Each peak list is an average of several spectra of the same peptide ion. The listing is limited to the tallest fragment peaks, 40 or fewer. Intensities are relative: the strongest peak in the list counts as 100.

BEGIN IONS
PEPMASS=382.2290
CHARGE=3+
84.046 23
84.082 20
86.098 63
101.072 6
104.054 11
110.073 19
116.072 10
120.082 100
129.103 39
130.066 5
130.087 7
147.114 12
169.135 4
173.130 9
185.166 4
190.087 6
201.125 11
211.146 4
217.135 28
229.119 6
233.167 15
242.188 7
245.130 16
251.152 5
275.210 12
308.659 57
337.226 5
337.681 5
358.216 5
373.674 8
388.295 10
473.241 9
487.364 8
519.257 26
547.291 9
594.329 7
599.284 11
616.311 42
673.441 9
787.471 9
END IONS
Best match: PFLDGQVIKK
Match probability: 99%
Mods: none
Elemental formula: C54H89N13O14
Calculated monoisotopic mass: 1143.6652 Da
Intensity explained: 59%
Identified fragments: 147.11 is y1 +K, 275.21 is y2 +K, 388.30 is y3 +I, 487.36 is y4 +V, 787.47 is y7 +DGQ, 245.13 is b2 +PF, 358.22 is b3 +L, 473.24 is b4 +D, 129.10 is y1-18, 130.09 is y1-17, 217.14 is a2, 201.13 is internal LD-28, 229.12 is internal LD, 242.19 is internal IK, 84.05 is imm(Q-17), 84.08 is imm(K-17), 86.10 is imm(L/I), 101.07 is imm(Q), 120.08 is imm(F)

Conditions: The sample was sourced from Escherichia coli. Ions fragmented via HCD.